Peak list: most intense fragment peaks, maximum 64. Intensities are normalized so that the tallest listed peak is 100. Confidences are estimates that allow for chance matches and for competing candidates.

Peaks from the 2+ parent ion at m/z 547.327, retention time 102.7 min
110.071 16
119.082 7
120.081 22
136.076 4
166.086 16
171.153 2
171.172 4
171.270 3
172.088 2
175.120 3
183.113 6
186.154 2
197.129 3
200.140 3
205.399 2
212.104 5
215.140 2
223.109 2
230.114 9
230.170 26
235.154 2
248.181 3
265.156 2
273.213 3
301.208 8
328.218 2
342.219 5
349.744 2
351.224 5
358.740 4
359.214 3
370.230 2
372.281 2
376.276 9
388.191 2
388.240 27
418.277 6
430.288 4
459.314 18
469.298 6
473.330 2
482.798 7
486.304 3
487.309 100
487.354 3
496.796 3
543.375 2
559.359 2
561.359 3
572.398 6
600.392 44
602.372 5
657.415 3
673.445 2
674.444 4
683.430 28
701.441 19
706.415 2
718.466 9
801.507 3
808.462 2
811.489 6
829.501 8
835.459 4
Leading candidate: (+229.16)-ASVITQVF
Probability: 99%
Mods: a TMT 6/10/11-plex tag on the N-terminus | Backbone bonds with an ion: 7 of 7 | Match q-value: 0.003 | Observed mass: 1092.639 Da | Specificity: one end was not made by the enzyme | Residues the ladder does not order: none
Fragment assignments:
  487.309 b3
  600.392 b4
  683.430 b5-H2O
  388.240 b2
  230.170 intact tag
  120.081 imm F
  701.441 b5
  459.314 a3
  166.086 y1
  230.114 internal TQ
  301.208 b1
  829.501 b6
  469.298 b3-H2O
  811.489 b6-H2O
  572.398 a4
  212.104 internal TQ-H2O
  197.129 internal IT-H2O
  801.507 a6
  273.213 a1
  673.445 a5
  265.156 y2
  370.230 b2-H2O
  706.415 y6
  215.140 internal IT

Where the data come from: Origin (species): Homo sapiens. Sample details: strain: HUDEP2; material: cells; mixed conditions: wild type and HBB knockout. The protein sample was treated with trypsin for digestion. Fragment spectra were generated by HCD and measured on LTQ Orbitrap.